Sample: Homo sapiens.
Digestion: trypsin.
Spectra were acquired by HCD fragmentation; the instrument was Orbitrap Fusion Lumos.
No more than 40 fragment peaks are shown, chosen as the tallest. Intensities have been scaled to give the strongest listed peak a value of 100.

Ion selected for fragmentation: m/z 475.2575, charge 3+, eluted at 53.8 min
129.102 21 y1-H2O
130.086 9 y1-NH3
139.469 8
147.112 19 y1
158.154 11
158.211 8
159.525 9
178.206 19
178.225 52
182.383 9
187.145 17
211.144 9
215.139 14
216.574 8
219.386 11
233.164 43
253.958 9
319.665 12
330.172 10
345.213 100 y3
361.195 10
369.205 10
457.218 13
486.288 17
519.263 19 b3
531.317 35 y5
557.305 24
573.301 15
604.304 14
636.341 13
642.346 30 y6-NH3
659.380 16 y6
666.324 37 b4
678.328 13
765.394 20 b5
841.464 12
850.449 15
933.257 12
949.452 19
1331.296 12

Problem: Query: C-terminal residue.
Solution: K = lysine.

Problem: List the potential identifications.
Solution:
1. FK(gg)EFVQSVPTK (99%)

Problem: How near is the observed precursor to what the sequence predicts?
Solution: The calculated m/z equals 475.2575; accordingly, the error equals 0.0 ppm.

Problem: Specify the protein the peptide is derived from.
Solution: ADP-ribosylation factor-like protein 4D (ARL4D, P49703), residues 43 to 53.

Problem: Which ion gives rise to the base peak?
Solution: At m/z 345.213 the ion is y3, which denotes the last 3 residues (PTK), charge 1+.

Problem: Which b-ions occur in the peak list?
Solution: b3, b4 and b5.